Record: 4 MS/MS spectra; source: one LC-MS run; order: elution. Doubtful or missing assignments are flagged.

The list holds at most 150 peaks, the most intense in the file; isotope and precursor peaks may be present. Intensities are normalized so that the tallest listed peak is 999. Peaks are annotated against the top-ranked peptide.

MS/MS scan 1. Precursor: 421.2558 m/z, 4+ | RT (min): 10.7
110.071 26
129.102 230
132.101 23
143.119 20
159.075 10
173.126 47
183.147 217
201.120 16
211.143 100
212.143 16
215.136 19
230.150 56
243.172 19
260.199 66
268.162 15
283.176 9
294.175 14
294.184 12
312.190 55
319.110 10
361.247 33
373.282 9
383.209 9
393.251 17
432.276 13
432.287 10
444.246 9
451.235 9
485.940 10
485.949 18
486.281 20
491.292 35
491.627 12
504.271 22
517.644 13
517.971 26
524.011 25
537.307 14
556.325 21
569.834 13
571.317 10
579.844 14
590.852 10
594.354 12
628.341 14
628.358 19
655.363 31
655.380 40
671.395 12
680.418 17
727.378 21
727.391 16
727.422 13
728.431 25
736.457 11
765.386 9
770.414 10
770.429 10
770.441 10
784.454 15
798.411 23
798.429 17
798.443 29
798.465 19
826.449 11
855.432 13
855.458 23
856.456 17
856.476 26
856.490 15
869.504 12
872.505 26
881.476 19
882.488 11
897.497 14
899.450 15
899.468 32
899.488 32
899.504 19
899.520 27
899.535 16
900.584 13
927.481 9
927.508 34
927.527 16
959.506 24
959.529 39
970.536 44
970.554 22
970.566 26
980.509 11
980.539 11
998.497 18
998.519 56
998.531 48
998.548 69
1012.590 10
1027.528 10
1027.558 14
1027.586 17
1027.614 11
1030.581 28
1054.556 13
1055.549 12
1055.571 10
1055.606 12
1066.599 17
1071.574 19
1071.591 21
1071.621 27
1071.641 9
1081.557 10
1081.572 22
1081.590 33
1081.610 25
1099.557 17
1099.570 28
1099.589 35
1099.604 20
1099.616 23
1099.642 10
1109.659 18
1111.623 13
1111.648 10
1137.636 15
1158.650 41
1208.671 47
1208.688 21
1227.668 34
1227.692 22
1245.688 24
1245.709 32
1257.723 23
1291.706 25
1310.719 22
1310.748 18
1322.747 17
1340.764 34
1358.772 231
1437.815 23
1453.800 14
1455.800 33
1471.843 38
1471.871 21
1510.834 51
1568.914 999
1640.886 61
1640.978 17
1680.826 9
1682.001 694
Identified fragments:
1568.91 → y15
1682.00 → p
1358.77 → y13
183.15 → a2
211.14 → b2
260.20 → y2
312.19 → int. PIT
1158.65 → y11
491.29 → y14+++
1340.76 → y13-H2O
361.25 → y3
1030.58 → y10
1257.72 → y12
132.10 → y1
1471.87 → y14
243.17 → y2-NH3
579.84 → y11++
517.64 → b15+++
727.42 → y14-H2O++
294.18 → int. PIT-H2O
491.63 → y14+++ isotope
432.29 → y4
571.32 → y11-NH3++
444.25 → int. TVKD
Matches:
1) IPITVKDRAGQAATKL [0.65]
2) PITVKDRAGQAATKLL [0.35]
Another sequence also explains some of the peaks.

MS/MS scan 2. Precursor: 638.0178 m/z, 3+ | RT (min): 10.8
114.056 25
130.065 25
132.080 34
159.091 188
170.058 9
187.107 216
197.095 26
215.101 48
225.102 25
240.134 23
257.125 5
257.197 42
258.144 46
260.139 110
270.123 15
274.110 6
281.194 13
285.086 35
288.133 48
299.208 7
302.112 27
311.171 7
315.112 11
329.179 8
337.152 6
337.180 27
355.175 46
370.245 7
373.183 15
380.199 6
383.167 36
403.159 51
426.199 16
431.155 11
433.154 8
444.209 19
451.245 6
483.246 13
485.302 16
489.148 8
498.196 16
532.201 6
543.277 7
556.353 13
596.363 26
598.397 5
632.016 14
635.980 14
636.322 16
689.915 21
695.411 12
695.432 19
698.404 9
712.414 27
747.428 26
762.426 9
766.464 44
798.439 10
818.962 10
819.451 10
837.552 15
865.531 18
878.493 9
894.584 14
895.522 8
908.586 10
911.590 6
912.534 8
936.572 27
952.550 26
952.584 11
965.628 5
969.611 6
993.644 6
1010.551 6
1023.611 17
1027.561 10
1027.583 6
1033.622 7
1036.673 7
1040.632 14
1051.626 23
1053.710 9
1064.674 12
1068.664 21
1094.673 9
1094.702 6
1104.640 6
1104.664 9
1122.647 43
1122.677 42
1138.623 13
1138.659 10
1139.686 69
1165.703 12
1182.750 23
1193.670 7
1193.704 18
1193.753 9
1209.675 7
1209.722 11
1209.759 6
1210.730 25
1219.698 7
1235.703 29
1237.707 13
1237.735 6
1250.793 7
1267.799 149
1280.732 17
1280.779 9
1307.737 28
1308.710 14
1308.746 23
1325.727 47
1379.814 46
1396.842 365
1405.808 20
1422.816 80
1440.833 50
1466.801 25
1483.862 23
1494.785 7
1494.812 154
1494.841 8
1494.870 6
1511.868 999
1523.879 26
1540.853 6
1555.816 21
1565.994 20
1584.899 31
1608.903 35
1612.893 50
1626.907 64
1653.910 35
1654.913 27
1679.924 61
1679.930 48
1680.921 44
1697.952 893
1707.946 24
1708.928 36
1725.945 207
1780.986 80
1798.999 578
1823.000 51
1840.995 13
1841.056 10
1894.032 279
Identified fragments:
1511.87 → y14
1697.95 → y15
1799.00 → y16
1396.84 → y13
187.11 → y2
1725.95 → b15
159.09 → Imm-W
1494.81 → y14-NH3
1267.80 → y12
260.14 → int. TW-CO
1780.99 → y16-H2O
1139.69 → y11
1823.00 → b16
403.16 → int. TWD
288.13 → int. TW
215.10 → b2
1679.93 → y15-H2O
1379.81 → y13-NH3
258.14 → y3
1680.92 → y15-H2O isotope
1122.68 → y11-NH3
383.17 → b3-H2O
1708.93 → b15-NH3
302.11 → int. WD
747.43 → y14-H2O++
197.10 → b2-H2O
114.06 → b1
1707.95 → b15-H2O
1051.63 → y10-NH3
240.13 → y3-H2O
1068.66 → y10
689.92 → y13-H2O++
1555.82 → b13
444.21 → int. DEKA
485.30 → y5
498.20 → b4-H2O
373.18 → a3
270.12 → int. TW-H2O
632.02 → p-H2O+++
556.35 → y6
695.41 → y7-NH3
431.16 → int. WDE
952.58 → y9-NH3
819.45 → b14-NH3++
818.96 → b14-H2O++
1250.79 → y12-NH3
299.21 → int. KAV
370.25 → int. AKVA
969.61 → y9
532.20 → int. TWDE
Matches:
1) [Acetyl]-ATWDEKAVTRRAKVAPA [0.99]

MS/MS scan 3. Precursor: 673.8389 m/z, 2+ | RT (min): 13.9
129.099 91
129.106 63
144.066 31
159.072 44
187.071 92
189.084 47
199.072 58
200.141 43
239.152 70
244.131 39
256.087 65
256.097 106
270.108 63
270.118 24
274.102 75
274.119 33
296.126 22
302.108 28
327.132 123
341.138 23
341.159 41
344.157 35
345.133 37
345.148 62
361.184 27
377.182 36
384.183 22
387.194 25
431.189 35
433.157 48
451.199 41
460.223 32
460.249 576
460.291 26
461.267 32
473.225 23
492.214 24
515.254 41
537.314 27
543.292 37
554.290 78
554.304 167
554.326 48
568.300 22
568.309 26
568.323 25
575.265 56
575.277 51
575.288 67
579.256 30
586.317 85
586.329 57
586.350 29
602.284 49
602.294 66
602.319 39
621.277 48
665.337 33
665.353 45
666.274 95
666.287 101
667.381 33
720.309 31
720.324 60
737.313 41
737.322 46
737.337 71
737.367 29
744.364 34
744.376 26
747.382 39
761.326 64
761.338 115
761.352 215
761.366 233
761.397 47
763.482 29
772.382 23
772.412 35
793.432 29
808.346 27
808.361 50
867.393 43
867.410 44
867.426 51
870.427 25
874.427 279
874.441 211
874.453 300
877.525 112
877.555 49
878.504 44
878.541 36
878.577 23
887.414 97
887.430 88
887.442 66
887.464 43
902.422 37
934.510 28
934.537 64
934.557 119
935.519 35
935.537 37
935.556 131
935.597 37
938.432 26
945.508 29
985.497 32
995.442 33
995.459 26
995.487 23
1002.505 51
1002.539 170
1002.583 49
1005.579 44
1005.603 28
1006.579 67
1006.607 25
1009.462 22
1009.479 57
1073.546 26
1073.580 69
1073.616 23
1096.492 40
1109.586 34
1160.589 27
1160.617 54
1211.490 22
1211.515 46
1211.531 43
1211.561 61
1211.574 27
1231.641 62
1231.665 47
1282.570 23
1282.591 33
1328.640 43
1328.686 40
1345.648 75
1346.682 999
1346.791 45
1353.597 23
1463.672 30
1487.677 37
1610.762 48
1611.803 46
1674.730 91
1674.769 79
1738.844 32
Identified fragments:
460.25 → y4
761.35 → y6
874.44 → y7
1002.54 → y8
327.13 → b4-H2O
256.10 → b3-H2O
187.07 → b2
887.43 → b8
586.32 → b6
274.10 → b3
1073.58 → y9
1231.64 → y11
1160.62 → y10
575.28 → y5
543.29 → int. KLWD
772.41 → b7
344.16 → y3-NH3
665.34 → p-NH3++
985.50 → y8-NH3
361.18 → y3
568.31 → b6-H2O
Matches:
1) DASAKLWDVREG [0.99]
Likely interfering peptide: GPDAAGPLLPGRPQ [z=2] - y2 244.13, b3 270.11, y5 554.30, y8 877.53, y10 1005.58

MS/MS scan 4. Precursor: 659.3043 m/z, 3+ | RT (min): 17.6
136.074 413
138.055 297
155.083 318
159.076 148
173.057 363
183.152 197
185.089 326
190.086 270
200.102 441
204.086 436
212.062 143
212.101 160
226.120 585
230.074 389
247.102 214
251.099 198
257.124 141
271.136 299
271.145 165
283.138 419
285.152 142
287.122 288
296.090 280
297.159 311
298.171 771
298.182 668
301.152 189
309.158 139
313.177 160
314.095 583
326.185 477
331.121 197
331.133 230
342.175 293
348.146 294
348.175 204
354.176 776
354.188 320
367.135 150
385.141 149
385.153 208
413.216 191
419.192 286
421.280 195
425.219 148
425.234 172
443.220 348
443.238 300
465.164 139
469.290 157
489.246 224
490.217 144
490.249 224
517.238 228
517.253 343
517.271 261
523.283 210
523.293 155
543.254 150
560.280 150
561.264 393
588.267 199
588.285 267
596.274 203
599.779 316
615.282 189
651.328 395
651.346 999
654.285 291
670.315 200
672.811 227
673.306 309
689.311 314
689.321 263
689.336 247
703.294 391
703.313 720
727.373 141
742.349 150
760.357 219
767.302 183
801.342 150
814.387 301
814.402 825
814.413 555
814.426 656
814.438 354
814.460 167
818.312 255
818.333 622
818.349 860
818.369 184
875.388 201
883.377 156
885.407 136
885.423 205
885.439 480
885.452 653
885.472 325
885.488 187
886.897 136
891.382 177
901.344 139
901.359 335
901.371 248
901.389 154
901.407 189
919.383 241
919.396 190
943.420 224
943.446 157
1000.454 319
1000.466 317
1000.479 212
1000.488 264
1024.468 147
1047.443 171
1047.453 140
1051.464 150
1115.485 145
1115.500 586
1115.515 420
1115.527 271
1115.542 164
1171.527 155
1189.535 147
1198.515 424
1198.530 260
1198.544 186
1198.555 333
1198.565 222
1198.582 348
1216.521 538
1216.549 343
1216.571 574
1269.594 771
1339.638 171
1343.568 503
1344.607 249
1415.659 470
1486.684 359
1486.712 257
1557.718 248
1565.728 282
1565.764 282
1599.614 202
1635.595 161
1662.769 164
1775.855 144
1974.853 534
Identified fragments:
651.35 → b8
354.18 → int. PGAGA
298.17 → b3
1269.59 → b14-H2O
885.45 → b10
1115.50 → b12
226.12 → int. PGA
814.41 → b9
1415.66 → b16
200.10 → int. AGA
283.14 → int. PGAG
136.07 → Imm-Y
561.26 → y7
230.07 → y3-NH3
173.06 → y2-NH3
1486.68 → b17
1216.55 → b13
185.09 → b2
348.15 → y4
419.19 → y5
190.09 → y2
689.32 → y9
1198.53 → b13-H2O
1344.61 → b15
1557.72 → b18
517.24 → int. PGAGAY
760.36 → y10
247.10 → y3
1000.48 → b11
523.28 → b6
331.12 → y4-NH3
615.28 → y8-NH3
301.15 → int. TAGA
543.25 → y7-H2O
742.35 → y10-H2O
490.22 → y6
257.12 → int. GAGA
465.16 → int. YADD
Matches:
1) SPIPGAGAYADDTAGAAAATGNG [0.99]

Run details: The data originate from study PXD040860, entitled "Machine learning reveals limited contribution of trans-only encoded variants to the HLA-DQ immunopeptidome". Organism of origin: Homo sapiens. Experimental condition: run type: fraction series; strain: IHW09090; material: HLA-homozygous B lymphoblastoid cells; medium: RPMI with 15% fetal bovine serum and sodium pyruvate; extract: HLA-DQ-bound peptides (SPVL3 antibody affinity eluate); fraction: RP-HPLC fraction 19. The workflow contained no protease digestion step. MS/MS acquired on TripleTOF 5600.